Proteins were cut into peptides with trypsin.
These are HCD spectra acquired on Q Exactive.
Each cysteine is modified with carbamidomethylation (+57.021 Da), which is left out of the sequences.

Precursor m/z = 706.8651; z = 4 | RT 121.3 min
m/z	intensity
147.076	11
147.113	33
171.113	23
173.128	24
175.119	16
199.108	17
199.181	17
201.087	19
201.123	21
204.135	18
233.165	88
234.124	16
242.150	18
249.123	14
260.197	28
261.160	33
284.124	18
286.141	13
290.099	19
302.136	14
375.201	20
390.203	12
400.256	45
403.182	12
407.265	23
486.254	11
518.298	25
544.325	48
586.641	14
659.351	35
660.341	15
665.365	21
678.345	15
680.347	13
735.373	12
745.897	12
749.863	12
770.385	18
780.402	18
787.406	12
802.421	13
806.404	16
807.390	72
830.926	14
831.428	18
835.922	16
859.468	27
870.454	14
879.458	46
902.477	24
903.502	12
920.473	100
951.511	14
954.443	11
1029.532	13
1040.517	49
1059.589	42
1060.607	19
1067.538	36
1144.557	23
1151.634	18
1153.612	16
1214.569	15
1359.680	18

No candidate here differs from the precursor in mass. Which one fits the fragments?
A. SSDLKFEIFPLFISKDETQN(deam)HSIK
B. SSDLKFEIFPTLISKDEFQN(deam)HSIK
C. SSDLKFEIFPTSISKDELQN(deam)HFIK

Candidate C: SSDLKFEIFPTSISKDELQN(deam)HFIK. Matched ions (b and y): 11 for A, 12 for B and 21 for C.

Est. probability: 98%
Marked peaks:
147.113,y1+
260.197,y2+
407.265,y3+
204.135,y3++
544.325,y4+
659.351,y5+
787.406,y6+
1029.532,y8+
1144.557,y9+
1359.680,y11+
680.347,y11++
780.402,y13++
830.926,y14++
879.458,y15++
586.641,y15+++
290.099,b3+
403.182,b4+
678.345,b6+
807.390,b7+
920.473,b8+
1067.538,b9+
770.385,y6-NH3+
870.454,y15-H2O++
660.341,b6-H2O+
147.076,a2+
171.113,internal PT-CO
173.128,internal SI-CO
199.108,internal PT
201.123,internal SI
233.165,internal IF-CO
242.150,internal LQ
261.160,internal IF
286.141,internal PTS
390.203,internal FEI
486.254,internal KDEL
518.298,internal LKFE
831.428,y14++ isotope